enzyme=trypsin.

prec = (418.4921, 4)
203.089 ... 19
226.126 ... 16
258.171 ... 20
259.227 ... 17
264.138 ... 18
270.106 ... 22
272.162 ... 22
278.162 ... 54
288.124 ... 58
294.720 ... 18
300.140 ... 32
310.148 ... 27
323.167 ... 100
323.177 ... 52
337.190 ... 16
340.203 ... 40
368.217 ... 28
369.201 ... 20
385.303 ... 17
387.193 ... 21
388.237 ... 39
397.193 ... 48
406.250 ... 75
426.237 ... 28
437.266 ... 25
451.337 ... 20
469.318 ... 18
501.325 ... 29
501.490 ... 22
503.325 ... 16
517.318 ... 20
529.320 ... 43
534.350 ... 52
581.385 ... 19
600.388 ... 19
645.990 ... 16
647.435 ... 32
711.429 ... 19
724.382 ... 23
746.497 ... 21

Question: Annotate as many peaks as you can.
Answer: [(203.089, "b2"), (272.162, "internal-ISA"), (288.124, "internal-SAE"), (300.140, "b3"), (323.177, "internal-PPQ"), (369.201, "a4"), (387.193, "internal-SAEV"), (397.193, "b4"), (406.250, "y3"), (426.237, "internal-PQIS"), (501.325, "internal-LKKM"), (517.318, "y9 2+"), (534.350, "y4"), (647.435, "y5"), (746.497, "y6")]

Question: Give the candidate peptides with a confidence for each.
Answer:
1. MAPPQISAEVLKKMK [very strong, 99%]

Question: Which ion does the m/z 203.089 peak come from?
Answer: The peak at m/z 203.089 belongs to b2, i.e. the first 2 residues (MA), charge 1+.

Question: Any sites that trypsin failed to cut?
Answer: Uncut after K12 and K13; total 2.

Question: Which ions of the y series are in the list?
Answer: y3, y4, y5, y6 and y9.

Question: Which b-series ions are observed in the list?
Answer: b2, b3 and b4.